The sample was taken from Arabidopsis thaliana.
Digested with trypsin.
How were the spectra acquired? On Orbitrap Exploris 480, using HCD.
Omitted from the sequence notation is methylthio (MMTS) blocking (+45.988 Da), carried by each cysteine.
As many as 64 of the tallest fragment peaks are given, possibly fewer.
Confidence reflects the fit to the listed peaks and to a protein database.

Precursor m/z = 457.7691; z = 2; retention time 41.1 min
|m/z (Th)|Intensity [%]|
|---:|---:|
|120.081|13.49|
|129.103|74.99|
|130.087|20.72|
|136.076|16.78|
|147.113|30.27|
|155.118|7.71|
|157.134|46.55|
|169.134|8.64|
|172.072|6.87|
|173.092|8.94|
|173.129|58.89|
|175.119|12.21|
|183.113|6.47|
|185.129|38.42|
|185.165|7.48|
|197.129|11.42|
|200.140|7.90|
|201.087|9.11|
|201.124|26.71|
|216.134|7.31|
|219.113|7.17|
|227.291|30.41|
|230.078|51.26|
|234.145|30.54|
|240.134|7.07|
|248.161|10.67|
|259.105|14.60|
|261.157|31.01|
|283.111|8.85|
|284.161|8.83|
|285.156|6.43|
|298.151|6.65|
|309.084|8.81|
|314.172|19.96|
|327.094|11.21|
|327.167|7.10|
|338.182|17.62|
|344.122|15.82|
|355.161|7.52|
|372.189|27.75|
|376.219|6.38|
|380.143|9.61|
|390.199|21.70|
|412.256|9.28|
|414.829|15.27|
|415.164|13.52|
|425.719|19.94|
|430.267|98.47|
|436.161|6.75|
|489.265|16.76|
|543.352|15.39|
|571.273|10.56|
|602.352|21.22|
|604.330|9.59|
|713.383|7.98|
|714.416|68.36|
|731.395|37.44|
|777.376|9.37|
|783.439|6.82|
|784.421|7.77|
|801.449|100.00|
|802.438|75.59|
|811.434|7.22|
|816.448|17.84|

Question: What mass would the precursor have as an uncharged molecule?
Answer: Neutral mass = 2 × (m/z − 1.00728) = 913.524 Da.

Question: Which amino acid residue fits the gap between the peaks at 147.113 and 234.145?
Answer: Measured gap 87.032 versus residue mass 87.032: a match to serine (S).

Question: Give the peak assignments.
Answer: 147.113 y1 +K; 234.145 y2 +S; 430.267 y4 +PV; 543.352 y5 +L; 714.416 y7 +GN; 801.449 y8 +S; 201.124 b2 +LS; 372.189 b4 +GN; 129.103 y1-H2O; 130.087 y1-NH3; 216.134 y2-H2O; 412.256 y4-H2O; 783.439 y8-H2O; 784.421 y8-NH3; 183.113 b2-H2O; 240.134 b3-H2O; 355.161 b4-NH3; 173.129 a2; 259.105 int SGN; 284.161 int PVS; 285.156 int GNL

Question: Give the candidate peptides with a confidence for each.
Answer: LSGNLPVSK (secure)

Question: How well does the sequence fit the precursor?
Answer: The calculated value is m/z 457.7689, and the resulting error is +0.4 ppm.

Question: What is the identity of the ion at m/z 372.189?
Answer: That's b4 at m/z 372.189, in other words the first 4 residues (LSGN), charge 1+.

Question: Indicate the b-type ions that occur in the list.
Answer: b2 and b4.